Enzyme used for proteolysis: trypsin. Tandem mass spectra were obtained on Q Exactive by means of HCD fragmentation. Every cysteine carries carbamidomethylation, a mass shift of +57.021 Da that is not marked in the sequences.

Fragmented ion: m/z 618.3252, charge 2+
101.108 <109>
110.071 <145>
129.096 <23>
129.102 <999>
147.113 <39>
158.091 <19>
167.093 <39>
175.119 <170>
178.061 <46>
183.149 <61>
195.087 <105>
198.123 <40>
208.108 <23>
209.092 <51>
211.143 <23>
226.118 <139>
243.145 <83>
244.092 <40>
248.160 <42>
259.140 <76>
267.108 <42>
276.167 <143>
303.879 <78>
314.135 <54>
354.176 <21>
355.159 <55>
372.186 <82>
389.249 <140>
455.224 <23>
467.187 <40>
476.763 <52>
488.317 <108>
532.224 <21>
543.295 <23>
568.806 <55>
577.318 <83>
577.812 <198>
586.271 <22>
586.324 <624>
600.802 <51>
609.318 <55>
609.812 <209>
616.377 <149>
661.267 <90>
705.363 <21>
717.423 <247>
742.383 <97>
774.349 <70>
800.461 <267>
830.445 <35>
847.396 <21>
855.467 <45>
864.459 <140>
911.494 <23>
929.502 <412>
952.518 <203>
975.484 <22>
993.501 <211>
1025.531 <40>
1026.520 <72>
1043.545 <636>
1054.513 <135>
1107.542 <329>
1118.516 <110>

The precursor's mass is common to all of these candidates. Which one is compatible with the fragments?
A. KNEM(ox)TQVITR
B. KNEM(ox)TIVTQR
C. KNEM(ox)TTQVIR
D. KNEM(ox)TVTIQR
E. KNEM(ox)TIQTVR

A, that is, KNEM(ox)TQVITR. A count of matched b and y ions gives 12 for A, 8 for B, 8 for C, 8 for D and 8 for E.

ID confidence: very high
What each peak is:
101.108	a1
158.091	y1-NH3
175.119	y1
226.118	b2-NH3
243.145	b2
259.140	y2-NH3
276.167	y2
354.176	b3-H2O
355.159	b3-NH3
372.186	b3
389.249	y3
455.224	b4-CH4SO
488.317	y4
586.324	parent-CH4SO++
609.318	parent-H2O++
609.812	parent-NH3++
616.377	y5
717.423	y6
800.461	y7-CH4SO
847.396	b7
864.459	y7
929.502	y8-CH4SO
975.484	y8-H2O
993.501	y8
1043.545	y9-CH4SO
1107.542	y9